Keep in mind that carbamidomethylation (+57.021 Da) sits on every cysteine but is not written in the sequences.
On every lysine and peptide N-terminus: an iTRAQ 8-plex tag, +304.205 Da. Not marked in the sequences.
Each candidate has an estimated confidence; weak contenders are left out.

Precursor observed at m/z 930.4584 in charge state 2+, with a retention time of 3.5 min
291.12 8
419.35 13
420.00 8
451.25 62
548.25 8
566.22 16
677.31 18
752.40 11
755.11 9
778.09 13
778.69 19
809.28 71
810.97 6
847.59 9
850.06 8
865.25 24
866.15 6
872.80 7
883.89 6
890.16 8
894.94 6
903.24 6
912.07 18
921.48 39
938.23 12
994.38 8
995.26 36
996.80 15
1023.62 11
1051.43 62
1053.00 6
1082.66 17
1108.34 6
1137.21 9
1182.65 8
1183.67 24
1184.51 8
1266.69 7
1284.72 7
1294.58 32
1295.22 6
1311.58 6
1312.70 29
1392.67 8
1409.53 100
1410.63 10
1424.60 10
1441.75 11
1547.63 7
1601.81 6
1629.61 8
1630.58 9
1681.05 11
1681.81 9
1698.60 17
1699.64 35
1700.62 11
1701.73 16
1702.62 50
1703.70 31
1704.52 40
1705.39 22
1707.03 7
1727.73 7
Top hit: NEETSGEGGEDK
Estimated probability: 0.99
Theoretical neutral mass: 1858.9006 Da
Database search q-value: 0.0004
Order not fixed by the main ion series: G9-E10
Labelled peaks: 419.35 = b1 | 451.25 = y1 | 548.25 = b2 | 566.22 = y2 | 677.31 = b3 | 752.40 = y4 | 778.09 = b4 | 809.28 = y5 | 865.25 = b5 | 866.15 = b5 13C | 921.48 = precursor-H2O^2+ | 938.23 = y6 | 995.26 = y7 | 1051.43 = b7 | 1082.66 = y8 | 1108.34 = b8 | 1183.67 = y9 | 1184.51 = y9 13C | 1266.69 = a10 | 1294.58 = b10 | 1312.70 = y10 | 1409.53 = b11 | 1410.63 = b11 13C | 1424.60 = y11-NH3 | 1441.75 = y11

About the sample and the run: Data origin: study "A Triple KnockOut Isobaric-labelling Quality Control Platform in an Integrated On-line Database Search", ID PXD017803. The sample comes from Saccharomyces cerevisiae. The study presents a quality control platform for isobaric-tag (TMTpro) quantification built on a Triple Knock-Out yeast digest standard, in which knockout channels reveal ratio compression from ion interference. Labelled standard digests are acquired with different acquisition methods to compare interference and instrument performance. The protein sample was treated with trypsin for digestion. Fragmentation: CID. Expect fragment mass errors of up to 0.5 m/z.